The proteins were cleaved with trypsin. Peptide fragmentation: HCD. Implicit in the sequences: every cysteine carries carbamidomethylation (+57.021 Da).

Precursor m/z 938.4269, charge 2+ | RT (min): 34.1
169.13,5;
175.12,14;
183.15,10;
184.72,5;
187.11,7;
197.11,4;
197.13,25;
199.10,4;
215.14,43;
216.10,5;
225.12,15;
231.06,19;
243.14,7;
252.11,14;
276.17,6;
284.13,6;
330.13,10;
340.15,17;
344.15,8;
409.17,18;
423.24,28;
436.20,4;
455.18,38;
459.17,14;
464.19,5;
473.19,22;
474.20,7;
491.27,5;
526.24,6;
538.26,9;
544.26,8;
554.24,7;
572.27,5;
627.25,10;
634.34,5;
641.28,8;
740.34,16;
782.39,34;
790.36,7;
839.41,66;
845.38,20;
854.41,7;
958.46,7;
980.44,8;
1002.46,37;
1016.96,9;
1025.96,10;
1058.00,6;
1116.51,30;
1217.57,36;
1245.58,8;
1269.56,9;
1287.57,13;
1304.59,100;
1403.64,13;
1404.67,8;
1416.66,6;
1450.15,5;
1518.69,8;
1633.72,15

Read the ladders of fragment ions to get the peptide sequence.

Precursor m/z 938.4269, charge 2+, neutral mass 1874.839 Da.

y series, C-terminal residue first, counted from water plus a proton (19.018):
y1 175.12: +156.10 = R
y2 276.17: +101.05 = T
y3 423.24: +147.07 = F
y4 538.26: +115.02 = D
y6 782.39: +244.13 = a gap, perhaps F + P, or L/I + M
y7 839.41: +57.02 = G
y8 1002.46: +163.05 = Y
y9 1116.51: +114.05 = N
y10 1217.57: +101.06 = T
y11 1304.59: +87.02 = S
y13 1518.69: +214.10 = a gap, perhaps D + V
y14 1633.72: +115.03 = D
Intact peptide (MH+) less the final y ion: 242.13 = a gap, perhaps E + L/I, or K + N

b series, reading in from the N-terminus, initial value a proton (1.007):
b2 243.14: +242.13 = a gap, perhaps E + L/I, or K + N
b4 473.19: +230.05 = maybe D + D
b5 572.27: +99.08 = V

b 473.19 plus y 1518.69 differs from the neutral mass plus two protons by 115.03 = D

These steps get as far as <242.13>DDVSTNYG<244.13>DFTR, leaving the gaps open.

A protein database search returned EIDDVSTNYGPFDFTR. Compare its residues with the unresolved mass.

- EI: calculated 242.127, observed 242.13
- PF: calculated 244.121, observed 244.13
Total: 1874.832 Da calculated, 1874.839 Da from the precursor.

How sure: 99%
What each peak is: 175.12 = y1, 187.11 = int. VS, 215.14 = a2, 216.10 = int. TN, 225.12 = b2-H2O, 231.06 = int. DD, 243.14 = b2, 276.17 = y2, 330.13 = int. DDV, 340.15 = b3-H2O, 344.15 = int. IDD, 423.24 = y3, 455.18 = b4-H2O, 473.19 = b4, 538.26 = y4, 544.26 = a5, 554.24 = b5-H2O, 572.27 = b5, 641.28 = b6-H2O, 782.39 = y6, 839.41 = y7, 1002.46 = y8, 1116.51 = y9, 1217.57 = y10, 1287.57 = y11-NH3, 1304.59 = y11, 1518.69 = y13, 1633.72 = y14